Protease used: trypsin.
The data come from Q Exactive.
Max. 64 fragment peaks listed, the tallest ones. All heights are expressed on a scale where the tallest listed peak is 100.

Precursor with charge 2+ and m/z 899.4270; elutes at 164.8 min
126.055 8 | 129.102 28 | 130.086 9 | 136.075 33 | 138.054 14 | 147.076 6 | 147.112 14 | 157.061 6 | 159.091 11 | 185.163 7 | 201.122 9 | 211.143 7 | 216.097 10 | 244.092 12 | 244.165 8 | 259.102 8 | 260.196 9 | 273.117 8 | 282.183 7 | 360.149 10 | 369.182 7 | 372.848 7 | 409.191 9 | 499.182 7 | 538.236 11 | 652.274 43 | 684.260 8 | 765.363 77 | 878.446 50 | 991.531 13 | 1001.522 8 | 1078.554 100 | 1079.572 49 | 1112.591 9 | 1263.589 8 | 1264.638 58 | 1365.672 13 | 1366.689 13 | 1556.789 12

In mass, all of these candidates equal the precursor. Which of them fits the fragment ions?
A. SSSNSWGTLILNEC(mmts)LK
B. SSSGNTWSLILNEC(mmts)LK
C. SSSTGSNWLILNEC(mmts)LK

(B)

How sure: near certain
Ion assignments: 129.10 (y1-H2O); 130.09 (y1-NH3); 147.08 (a2); 147.11 (y1); 157.06 (b2-H2O); 159.09 (W immonium); 201.12 (SL internal); 216.10 (NT internal); 244.09 (b3-H2O); 259.10 (SGN internal); 260.20 (y2); 273.12 (GNT internal); 360.15 (SGNT internal); 409.19 (y3); 538.24 (y4); 652.27 (y5); 765.36 (y6); 878.45 (y7); 991.53 (y8); 1078.55 (y9); 1264.64 (y10); 1365.67 (y11)